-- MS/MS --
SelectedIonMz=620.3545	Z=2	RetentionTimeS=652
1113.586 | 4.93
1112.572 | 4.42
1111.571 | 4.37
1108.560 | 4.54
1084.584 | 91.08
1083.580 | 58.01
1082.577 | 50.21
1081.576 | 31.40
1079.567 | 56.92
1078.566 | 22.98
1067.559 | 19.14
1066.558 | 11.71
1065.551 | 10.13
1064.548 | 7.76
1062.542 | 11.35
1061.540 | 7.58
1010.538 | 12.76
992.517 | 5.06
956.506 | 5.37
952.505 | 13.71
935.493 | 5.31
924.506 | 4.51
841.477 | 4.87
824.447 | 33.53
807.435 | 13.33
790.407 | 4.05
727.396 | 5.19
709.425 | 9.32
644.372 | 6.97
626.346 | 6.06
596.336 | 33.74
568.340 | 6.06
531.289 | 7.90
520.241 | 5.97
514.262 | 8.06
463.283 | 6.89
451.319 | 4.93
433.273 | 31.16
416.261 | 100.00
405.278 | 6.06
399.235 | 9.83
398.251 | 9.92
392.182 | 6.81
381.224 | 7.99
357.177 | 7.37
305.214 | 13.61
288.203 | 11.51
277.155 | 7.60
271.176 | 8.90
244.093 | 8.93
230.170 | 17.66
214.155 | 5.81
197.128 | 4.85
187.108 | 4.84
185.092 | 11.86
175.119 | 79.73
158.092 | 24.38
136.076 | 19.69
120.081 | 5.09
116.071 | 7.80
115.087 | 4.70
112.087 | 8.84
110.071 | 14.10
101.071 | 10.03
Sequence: (tmtpro)-QYLDQIR
Reliability: confident
Modified residues: a TMTpro tag on the N-terminus
Elemental formula: C49[13C]7H91N13[15N]2O16
Explained intensity: 49%
From protein: Histone deacetylase 3 (Hdac3, O88895)
Protein positions: 353-359
Measured neutral mass: 1238.694 Da
Residues whose order the peaks leave open: none
Ion assignments:
175.12: y1
288.20: y2
416.26: y3
531.29: y4
644.37: y5
807.44: y6
433.27: b1
596.34: b2
709.43: b3
824.45: b4
952.51: b5
158.09: y1-17
271.18: y2-17
398.25: y3-18
399.24: y3-17
514.26: y4-17
790.41: y6-17
405.28: a1
568.34: a2
924.51: a5
244.09: internal-DQ
277.16: internal-YL
357.18: internal-LDQ
392.18: internal-YLD
520.24: internal-YLDQ
101.07: immonium Q
112.09: immonium R-17
136.08: immonium Y
305.21: cleaved tag

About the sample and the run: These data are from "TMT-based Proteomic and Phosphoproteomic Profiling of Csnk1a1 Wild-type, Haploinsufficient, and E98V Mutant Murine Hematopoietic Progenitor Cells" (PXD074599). The sample under study is from Mus musculus. The protease here was trypsin. The instrument in this experiment was Orbitrap Exploris 480; ions were fragmented by HCD.